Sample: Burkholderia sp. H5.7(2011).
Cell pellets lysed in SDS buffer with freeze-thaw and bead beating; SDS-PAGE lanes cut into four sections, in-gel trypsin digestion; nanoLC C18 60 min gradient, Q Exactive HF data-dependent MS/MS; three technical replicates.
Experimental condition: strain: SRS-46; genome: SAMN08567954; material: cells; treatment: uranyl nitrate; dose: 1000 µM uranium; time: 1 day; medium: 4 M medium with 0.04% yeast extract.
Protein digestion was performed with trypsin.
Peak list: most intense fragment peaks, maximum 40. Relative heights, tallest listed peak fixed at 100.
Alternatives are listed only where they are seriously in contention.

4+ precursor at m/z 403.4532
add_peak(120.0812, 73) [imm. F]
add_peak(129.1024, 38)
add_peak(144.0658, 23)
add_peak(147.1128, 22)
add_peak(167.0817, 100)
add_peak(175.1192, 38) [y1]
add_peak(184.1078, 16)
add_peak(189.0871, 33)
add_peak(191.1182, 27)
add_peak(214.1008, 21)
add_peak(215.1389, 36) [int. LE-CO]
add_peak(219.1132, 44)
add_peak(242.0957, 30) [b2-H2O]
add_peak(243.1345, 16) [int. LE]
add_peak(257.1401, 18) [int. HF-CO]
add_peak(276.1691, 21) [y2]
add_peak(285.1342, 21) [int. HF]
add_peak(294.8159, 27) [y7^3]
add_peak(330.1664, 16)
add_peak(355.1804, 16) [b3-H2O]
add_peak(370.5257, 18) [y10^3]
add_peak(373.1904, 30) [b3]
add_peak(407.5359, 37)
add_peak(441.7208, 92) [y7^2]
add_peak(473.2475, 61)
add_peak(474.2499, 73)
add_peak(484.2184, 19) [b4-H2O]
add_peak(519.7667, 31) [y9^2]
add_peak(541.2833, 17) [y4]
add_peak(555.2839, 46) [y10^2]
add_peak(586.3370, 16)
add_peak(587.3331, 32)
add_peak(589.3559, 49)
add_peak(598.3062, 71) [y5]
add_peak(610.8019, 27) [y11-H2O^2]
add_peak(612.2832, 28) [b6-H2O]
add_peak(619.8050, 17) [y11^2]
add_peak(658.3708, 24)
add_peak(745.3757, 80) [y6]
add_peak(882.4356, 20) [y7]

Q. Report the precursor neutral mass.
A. The m/z less the proton mass (1.00728), all multiplied by 4, is 1609.784 Da.

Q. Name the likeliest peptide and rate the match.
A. QMLEAGVHFGHQTR
Conf.: 0.99

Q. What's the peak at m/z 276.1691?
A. The annotation at m/z 276.1691 is y2, which stands for the last 2 residues (TR), charge 1+.